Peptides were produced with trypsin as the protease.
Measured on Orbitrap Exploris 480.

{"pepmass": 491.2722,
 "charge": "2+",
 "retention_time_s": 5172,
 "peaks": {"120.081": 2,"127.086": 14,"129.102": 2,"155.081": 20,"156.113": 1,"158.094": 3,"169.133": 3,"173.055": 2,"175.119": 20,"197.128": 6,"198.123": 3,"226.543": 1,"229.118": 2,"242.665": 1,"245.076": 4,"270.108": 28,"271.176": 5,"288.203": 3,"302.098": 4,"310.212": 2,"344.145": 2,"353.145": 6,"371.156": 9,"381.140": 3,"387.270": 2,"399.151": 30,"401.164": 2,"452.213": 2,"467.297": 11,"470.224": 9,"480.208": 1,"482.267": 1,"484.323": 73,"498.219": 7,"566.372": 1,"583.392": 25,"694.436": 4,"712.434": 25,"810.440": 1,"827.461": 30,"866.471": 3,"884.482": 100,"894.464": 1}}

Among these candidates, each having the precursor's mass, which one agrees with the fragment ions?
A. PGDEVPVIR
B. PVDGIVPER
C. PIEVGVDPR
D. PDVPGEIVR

A fits best.

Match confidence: 99%
Assignments:
a2	127.086
b2	155.081
y1-NH3	158.094
int(VP-CO)	169.133
int(GD)	173.055
y1	175.119
int(VP)	197.128
int(EV)	229.118
y4++	242.665
int(DE)	245.076
b3	270.108
y2-NH3	271.176
y2	288.203
int(GDE)	302.098
int(PVI)	310.212
int(DEV)	344.145
a4	371.156
b4-H2O	381.140
y3	387.270
b4	399.151
int(GDEV)	401.164
y4-NH3	467.297
a5	470.224
b5-H2O	480.208
prec-H2O++	482.267
y4	484.323
b5	498.219
y5	583.392
y6	712.434
y7-NH3	810.440
y7	827.461
y8-H2O	866.471
y8	884.482